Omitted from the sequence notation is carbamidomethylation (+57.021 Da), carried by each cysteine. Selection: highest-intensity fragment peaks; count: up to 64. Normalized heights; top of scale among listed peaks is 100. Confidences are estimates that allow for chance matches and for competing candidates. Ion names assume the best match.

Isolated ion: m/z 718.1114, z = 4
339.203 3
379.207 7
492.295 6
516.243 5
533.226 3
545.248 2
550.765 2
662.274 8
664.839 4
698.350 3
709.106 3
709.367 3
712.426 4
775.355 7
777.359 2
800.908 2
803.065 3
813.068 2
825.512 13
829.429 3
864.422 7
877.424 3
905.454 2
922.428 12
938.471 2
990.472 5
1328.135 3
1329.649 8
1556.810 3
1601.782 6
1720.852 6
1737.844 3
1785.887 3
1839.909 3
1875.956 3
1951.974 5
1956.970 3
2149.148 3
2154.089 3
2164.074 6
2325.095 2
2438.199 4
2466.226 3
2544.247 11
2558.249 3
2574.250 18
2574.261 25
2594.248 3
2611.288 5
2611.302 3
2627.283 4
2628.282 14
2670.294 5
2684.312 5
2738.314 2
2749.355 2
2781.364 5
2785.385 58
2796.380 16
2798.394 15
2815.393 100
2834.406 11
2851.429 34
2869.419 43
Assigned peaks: 2869.419 (prec), 2628.282 (y20), 922.428 (y7), 662.274 (y5), 379.207 (b3), 864.422 (b7), 775.355 (y6), 492.295 (b4), 2611.288 (y20-NH3), 533.226 (y4), 829.429 (b14 2+), 1556.810 (b13), 2738.314 (y21-H2O)
ID: LQHLENELTHDIITK(+162.05)FLENEDR, 0.40 / none of these, 0.60

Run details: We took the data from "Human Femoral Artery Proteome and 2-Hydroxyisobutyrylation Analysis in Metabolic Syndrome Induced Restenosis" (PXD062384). The sample material stems from Homo sapiens. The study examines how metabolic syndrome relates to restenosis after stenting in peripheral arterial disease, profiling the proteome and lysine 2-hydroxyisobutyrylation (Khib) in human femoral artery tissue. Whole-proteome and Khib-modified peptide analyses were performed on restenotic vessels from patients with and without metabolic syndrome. The peptides result from digestion with trypsin. These spectra were measured on timsTOF Pro. Peaks come from MaxQuant's processed lists, in which most multiply charged fragments are given as 1+.